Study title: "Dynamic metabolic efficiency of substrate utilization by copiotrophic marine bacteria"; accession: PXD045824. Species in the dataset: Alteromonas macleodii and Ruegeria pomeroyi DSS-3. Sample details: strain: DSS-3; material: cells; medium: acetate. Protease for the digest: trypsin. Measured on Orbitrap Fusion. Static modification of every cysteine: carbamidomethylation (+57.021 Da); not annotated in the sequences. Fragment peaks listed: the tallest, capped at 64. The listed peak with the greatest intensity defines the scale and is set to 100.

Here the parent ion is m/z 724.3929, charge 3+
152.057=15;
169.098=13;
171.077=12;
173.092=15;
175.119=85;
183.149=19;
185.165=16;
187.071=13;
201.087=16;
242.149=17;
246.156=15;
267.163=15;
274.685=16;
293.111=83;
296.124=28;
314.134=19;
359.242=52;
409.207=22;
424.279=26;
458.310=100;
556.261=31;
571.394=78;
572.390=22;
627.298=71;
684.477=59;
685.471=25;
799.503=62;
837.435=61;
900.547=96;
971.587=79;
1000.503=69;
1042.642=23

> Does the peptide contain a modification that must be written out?
No modifications to list.

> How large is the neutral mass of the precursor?
Computed: 2170.157 Da. Method: (m/z − 1.00728) × 3.

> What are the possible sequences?
DPTLEAPLYEAATDLLVALR (secure)

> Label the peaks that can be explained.
y(4) = 458.310 | y(8) = 900.547 | y(1) = 175.119 | internal YE = 293.111 | y(9) = 971.587 | y(5) = 571.394 | b(6) = 627.298 | b(9) = 1000.503 | y(7) = 799.503 | b(8) = 837.435 | y(6) = 684.477 | y(3) = 359.242 | b(5) = 556.261 | b(3)-H2O = 296.124 | b(4)-H2O = 409.207 | b(3) = 314.134 | internal EA = 201.087 | internal AT = 173.092 | internal AP = 169.098

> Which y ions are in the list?
y1, y3, y4, y5, y6, y7, y8 and y9.

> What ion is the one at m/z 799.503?
At m/z 799.503: y(7), corresponding to the last 7 residues (DLLVALR), charge 1+.

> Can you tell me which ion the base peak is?
That peak, m/z 458.310, is y(4): the last 4 residues (VALR), charge 1+.